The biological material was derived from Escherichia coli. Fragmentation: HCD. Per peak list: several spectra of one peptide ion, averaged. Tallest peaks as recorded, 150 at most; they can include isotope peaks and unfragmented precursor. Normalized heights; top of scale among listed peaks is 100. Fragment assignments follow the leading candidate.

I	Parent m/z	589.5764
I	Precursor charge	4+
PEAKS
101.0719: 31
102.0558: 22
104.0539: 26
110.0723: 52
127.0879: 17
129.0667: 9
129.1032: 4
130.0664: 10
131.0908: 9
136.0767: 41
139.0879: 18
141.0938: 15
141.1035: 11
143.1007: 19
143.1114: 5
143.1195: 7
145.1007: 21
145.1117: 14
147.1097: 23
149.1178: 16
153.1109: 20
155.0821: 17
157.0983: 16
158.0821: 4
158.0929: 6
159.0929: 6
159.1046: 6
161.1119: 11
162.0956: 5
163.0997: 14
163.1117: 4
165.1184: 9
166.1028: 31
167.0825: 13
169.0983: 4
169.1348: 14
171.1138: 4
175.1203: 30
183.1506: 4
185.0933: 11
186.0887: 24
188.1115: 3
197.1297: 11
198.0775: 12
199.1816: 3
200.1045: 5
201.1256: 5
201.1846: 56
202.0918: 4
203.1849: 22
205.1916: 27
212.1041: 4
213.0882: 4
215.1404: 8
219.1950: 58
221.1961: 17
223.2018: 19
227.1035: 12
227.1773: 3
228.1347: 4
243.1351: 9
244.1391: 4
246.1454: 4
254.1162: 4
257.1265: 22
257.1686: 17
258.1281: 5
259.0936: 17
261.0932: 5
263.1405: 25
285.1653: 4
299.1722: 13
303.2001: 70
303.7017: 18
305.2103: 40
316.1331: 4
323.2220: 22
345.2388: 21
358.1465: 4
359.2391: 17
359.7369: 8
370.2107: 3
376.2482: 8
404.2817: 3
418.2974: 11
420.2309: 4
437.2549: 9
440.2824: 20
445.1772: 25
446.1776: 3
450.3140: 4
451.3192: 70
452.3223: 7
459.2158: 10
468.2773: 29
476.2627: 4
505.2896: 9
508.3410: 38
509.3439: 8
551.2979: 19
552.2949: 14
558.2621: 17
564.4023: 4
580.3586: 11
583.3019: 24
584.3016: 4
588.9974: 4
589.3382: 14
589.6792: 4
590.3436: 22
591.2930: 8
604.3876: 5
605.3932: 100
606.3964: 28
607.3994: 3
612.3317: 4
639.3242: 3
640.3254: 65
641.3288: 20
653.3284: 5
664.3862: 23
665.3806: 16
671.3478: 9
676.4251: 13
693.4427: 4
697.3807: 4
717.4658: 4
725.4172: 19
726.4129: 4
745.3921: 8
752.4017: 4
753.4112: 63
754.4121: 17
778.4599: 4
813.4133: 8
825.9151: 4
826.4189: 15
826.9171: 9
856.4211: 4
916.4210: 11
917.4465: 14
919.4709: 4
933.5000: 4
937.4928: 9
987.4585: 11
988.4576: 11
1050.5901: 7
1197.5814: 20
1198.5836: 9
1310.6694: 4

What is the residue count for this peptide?
Its length is 17 residues.

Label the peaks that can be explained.
y1 +K(+304.21) 451.3192
y2 +G 508.3410
y3 +P 605.3932
y3²⁺ 303.2001
y4 +A 676.4251
b1 +(+304.21)-Y 468.2773
b2 +N(+0.98) 583.3019
b3 +G 640.3254
b4 +L 753.4112
b6 +PS 937.4928
b8 +ME 1197.5814
b9 +I 1310.6694
a1 440.2824
a3 612.3317
a4 725.4172
internal GQA 257.1265
internal LGQ 299.1722
internal PSM 316.1331
internal LGQA 370.2107
internal PSME 445.1772
internal PSMEI 558.2621
internal PSMEIL 671.3478
immonium Q 101.0719
immonium E 102.0558
immonium M 104.0539
immonium Y 136.0767
cleaved tag 305.2103
internal GQA iso1 258.1281
y3²⁺ iso1 303.7017
internal PSME iso1 446.1776
y1 iso1 452.3223
y2 iso1 509.3439
b2 iso1 584.3016
y3 iso1 606.3964
y3 iso2 607.3994
b3 iso1 641.3288
a4 iso1 726.4129
b4 iso1 754.4121
b8 iso1 1198.5836

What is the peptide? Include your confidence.
#1 (+304.21)-YN(+0.98)GLPSMEILGQAAPGK(+304.21): 99%

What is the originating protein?
Multidrug efflux pump subunit AcrB (acrB, P31224), residues 819 to 835.

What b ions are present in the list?
b1, b2, b3, b4, b6, b8 and b9.

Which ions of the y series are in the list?
y1, y2, y3 and y4.

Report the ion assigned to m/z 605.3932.
For m/z 605.3932, the assignment is y3: the last 3 residues (PGK), charge 1+.